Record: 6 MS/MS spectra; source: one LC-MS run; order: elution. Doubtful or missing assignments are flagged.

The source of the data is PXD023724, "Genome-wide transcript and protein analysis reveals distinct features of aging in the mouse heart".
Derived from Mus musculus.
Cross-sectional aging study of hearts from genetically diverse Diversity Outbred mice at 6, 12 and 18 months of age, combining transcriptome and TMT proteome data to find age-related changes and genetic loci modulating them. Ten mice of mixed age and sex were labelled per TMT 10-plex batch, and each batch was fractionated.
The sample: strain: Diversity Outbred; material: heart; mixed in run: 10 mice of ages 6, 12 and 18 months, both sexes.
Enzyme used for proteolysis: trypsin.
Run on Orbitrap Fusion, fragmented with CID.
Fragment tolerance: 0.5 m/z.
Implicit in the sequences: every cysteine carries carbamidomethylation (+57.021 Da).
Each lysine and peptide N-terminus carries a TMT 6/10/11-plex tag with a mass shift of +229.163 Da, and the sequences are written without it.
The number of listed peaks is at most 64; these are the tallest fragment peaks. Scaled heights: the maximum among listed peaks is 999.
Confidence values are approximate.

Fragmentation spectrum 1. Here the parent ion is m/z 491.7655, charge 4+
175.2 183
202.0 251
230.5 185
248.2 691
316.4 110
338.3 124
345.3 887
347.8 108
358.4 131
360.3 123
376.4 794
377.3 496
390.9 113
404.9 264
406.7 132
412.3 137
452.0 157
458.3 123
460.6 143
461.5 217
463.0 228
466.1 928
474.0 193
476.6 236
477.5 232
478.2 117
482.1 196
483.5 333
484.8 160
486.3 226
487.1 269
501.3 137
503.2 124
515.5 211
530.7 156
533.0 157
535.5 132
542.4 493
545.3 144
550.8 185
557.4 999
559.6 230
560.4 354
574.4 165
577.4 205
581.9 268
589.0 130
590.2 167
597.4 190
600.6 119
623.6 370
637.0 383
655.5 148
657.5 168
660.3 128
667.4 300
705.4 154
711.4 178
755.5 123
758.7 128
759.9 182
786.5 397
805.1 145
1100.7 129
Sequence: none found

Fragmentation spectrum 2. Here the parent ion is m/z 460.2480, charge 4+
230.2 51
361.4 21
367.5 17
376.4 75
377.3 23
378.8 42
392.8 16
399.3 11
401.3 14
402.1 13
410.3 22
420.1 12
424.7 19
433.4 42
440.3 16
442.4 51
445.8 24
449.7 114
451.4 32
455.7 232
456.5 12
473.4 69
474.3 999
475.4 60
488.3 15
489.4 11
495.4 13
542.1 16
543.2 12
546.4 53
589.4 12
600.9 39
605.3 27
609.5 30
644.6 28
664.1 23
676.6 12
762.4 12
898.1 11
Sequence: EDLRLPEGDLGK and a calcium ion in place of two protons (+37.947 Da), position not fixed by the fragments (less likely)
Matched peaks:
m/z 376.4: y1
m/z 377.3: y1 iso1
m/z 378.8: y5 2+
m/z 433.4: y2
m/z 449.7: y10-H2O 3+
m/z 474.3: b2
m/z 475.4: b2 iso1
m/z 546.4: y3

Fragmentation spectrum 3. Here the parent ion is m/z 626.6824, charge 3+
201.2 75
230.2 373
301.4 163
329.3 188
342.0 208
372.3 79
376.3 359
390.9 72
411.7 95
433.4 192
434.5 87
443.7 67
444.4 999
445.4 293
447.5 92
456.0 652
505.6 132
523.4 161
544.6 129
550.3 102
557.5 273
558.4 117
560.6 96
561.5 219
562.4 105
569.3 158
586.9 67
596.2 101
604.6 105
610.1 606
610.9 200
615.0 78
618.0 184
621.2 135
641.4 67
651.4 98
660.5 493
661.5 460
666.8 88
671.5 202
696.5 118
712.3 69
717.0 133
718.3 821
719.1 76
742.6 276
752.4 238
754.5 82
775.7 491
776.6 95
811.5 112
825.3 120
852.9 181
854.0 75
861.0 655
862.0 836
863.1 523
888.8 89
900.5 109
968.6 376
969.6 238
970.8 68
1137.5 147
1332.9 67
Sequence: VDINAPEVEVQGK + a sodium ion in place of a proton (+21.982 Da) (site open) (highly likely)
Matched peaks:
m/z 301.4: a1
m/z 329.3: b1
m/z 376.3: y1
m/z 433.4: y2
m/z 444.4: b2
m/z 445.4: b2 iso1
m/z 456.0: y6 2+
m/z 557.5: b3
m/z 558.4: b3 iso1
m/z 561.5: y3
m/z 562.4: y3 iso1
m/z 604.6: y9 2+
m/z 610.1: b9 2+
m/z 660.5: y4
m/z 671.5: b4
m/z 718.3: y11 2+
m/z 742.6: b5
m/z 775.7: y12 2+
m/z 811.5: y5
m/z 968.6: b7
m/z 969.6: b7 iso1

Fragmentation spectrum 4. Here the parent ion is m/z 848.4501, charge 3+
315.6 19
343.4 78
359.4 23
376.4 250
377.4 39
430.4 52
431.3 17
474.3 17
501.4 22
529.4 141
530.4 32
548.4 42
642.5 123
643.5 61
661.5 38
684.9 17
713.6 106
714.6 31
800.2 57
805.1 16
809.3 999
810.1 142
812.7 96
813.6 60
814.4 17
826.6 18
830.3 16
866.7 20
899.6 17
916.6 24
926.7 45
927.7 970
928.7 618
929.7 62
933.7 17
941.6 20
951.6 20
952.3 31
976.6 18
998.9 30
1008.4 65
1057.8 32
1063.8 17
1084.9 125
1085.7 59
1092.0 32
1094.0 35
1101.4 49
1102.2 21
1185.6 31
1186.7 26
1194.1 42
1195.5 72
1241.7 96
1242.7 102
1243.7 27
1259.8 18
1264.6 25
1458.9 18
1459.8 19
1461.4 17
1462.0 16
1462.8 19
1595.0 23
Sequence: unassigned

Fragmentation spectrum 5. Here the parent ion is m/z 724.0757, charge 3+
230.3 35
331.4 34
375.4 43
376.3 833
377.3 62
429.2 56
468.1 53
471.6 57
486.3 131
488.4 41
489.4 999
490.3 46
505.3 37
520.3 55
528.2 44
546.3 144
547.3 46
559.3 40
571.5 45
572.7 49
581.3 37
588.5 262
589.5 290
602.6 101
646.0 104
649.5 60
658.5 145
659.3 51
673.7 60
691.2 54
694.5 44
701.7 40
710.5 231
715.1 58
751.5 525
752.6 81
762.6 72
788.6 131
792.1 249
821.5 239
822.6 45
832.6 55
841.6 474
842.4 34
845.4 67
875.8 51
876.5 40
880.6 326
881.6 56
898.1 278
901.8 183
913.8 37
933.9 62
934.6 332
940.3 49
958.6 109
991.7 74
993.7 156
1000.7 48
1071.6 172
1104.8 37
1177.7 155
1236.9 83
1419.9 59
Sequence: GGSQVYIGN[Deamidated]ALEYVLK (highly likely)
Matched peaks:
m/z 376.3: y1
m/z 377.3: y1 iso1
m/z 489.4: y2
m/z 490.3: y2 iso1
m/z 559.3: b4
m/z 571.5: y3-NH3
m/z 588.5: y3
m/z 589.5: b10 2+
m/z 646.0: b11 2+
m/z 658.5: b5
m/z 659.3: b5 iso1
m/z 710.5: b12 2+
m/z 751.5: y4
m/z 752.6: y4 iso1
m/z 792.1: b13 2+
m/z 821.5: b6
m/z 822.6: b6 iso1
m/z 832.6: b14-H2O 2+
m/z 841.6: b14 2+
m/z 880.6: y5
m/z 881.6: y5 iso1
m/z 898.1: b15 2+
m/z 934.6: b7
m/z 991.7: b8
m/z 993.7: y6
m/z 1177.7: b10
m/z 1236.9: y9
m/z 1419.9: b12

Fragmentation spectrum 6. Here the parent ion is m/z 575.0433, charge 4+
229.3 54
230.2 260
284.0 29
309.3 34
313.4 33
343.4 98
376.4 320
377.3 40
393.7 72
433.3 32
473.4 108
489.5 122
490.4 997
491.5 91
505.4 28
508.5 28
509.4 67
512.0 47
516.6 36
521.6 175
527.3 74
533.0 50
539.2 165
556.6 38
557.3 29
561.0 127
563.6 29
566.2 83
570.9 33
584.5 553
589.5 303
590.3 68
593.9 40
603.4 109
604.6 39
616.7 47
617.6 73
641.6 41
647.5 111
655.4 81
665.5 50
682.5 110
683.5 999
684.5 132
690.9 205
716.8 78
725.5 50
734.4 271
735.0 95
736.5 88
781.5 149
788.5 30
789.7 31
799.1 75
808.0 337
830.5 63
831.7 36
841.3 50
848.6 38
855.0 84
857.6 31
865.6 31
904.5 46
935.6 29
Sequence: LPSGVFSSDFQEFVNK with a calcium ion in place of two protons (+37.947 Da) (unlocalised) (highly likely)
Matched peaks:
m/z 343.4: b1
m/z 376.4: y1
m/z 377.3: y1 iso1
m/z 433.3: y5 2+
m/z 473.4: y2-NH3
m/z 490.4: y2
m/z 491.5: y2 iso1
m/z 509.4: b3-H2O
m/z 527.3: b3
m/z 584.5: b4
m/z 589.5: y3
m/z 590.3: y3 iso1
m/z 647.5: y8 2+
m/z 665.5: b5-H2O
m/z 683.5: b5
m/z 684.5: b5 iso1
m/z 690.9: y9 2+
m/z 734.4: y10 2+
m/z 736.5: y4
m/z 781.5: b12 2+
m/z 808.0: y11 2+
m/z 830.5: b6
m/z 855.0: b13 2+
m/z 857.6: y12 2+
m/z 865.6: y5
m/z 904.5: b14 2+